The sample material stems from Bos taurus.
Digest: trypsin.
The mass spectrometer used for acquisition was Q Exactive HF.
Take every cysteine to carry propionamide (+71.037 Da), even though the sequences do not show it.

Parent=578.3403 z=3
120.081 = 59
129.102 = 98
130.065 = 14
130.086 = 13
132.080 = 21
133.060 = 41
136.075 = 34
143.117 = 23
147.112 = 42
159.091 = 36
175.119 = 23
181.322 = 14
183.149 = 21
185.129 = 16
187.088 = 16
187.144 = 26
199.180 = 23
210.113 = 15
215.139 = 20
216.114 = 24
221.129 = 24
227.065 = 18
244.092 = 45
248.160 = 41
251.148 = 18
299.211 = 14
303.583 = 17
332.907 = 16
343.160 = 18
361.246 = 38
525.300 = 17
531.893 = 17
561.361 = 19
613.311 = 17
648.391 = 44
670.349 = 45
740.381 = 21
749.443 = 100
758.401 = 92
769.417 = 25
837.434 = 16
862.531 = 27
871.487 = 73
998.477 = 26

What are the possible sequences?
KQITASELLTSSIITK - 0.99

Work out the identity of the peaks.
y1 = 147.11, y2 = 248.16, y3 = 361.25, y5 = 561.36, y6 = 648.39, y7 = 749.44, y8 = 862.53, b7 = 758.40, b8 = 871.49, y1-H2O = 129.10, y1-NH3 = 130.09, b2-H2O++ = 120.08, b5-NH3 = 525.30, internal IT-CO = 187.14, internal IT = 215.14

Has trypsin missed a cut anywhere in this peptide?
1, located after K1.

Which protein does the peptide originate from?
Epiplakin 1 (EPPK1, A0A3Q1LMV9), residues 2177 to 2192.